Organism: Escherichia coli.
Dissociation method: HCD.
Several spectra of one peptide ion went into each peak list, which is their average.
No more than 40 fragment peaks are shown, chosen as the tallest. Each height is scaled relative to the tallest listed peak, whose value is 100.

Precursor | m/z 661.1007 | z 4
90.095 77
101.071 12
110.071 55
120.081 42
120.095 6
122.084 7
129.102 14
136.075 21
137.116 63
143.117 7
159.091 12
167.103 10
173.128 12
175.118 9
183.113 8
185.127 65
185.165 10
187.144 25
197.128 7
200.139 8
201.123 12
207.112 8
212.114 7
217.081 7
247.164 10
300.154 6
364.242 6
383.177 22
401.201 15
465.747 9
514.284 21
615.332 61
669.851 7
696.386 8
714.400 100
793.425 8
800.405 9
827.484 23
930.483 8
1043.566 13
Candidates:
1. K[Label:13C(6)15N(2)]QVSDGVAHIHASFNNTIVTITDR[Label:13C(6)15N(4)] [confident, 99%]
Molecular formula: C101[13C]12H183N29[15N]6O37
Theoretical neutral mass: 2640.3739 Da
Intensity explained: 62%
Residues the ladder does not order: K1-V3, S4-A8, H11-S13, F14-N15, N16-T17
Labelled peaks: {"imm(Q)": 101.071, "imm(H)": 110.071, "imm(F)": 120.081, "int VT-CO": 173.128, "int VT-H2O": 183.113, "y1": 185.127, "int VT": 201.123, "int TD": 217.081, "b2-H2O": 247.164, "y2": 300.154, "b3": 364.242, "y3": 401.201, "b9²⁺": 465.747, "y4": 514.284, "y5": 615.332, "b13²⁺": 669.851, "y6-H2O": 696.386, "y6": 714.400, "b8": 793.425, "b15²⁺": 800.405, "y7": 827.484, "b9": 930.483, "b10": 1043.566}